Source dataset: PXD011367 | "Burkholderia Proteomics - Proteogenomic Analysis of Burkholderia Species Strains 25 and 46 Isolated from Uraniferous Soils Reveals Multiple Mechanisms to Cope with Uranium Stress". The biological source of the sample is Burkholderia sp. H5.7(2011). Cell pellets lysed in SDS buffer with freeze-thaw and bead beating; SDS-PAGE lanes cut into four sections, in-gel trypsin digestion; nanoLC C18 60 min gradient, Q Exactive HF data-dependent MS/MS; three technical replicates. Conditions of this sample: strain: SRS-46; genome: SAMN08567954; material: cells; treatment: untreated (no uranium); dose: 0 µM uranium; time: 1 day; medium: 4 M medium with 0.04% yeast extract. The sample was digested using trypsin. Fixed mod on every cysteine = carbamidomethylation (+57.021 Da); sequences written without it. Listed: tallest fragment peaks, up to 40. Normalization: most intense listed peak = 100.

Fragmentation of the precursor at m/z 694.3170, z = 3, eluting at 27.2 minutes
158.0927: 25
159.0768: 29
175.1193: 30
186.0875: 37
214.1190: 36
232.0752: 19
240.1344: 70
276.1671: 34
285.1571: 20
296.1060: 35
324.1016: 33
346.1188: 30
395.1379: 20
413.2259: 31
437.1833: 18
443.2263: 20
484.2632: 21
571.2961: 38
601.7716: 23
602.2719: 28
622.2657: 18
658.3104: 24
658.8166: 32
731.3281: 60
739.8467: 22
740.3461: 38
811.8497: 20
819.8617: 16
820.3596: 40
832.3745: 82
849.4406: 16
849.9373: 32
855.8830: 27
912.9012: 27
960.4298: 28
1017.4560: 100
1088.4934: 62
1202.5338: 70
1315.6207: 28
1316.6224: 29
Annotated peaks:
175.12: y1
276.17: y2
413.23: y3
484.26: y4
571.30: y5
731.33: y6
832.37: y7
960.43: y8
1017.46: y9
1088.49: y10
1202.53: y11
601.77: y11^2
1315.62: y12
658.31: y12^2
739.85: y13^2
819.86: y14^2
159.08: b2
443.23: b5
158.09: y1-NH3
240.13: b3-H2O
186.09: int(NA)
214.12: int(VN)
232.08: int(AC)
285.16: int(VNA)
296.11: int(CY-CO)
324.10: int(CY)
346.12: int(NAC)
395.14: int(ACY)
437.18: int(CYL)
602.27: y11^2 isotope
658.82: y12^2 isotope
740.35: y13^2 isotope
1316.62: y12 isotope
ID: GTVNACYLNAGQTCSAHTR
Confidence: very strong, 99%
Modified residues: only the fixed ones | Monoisotopic mass: 2079.9215 Da | Error: +3.7 ppm | Intensity explained: 87%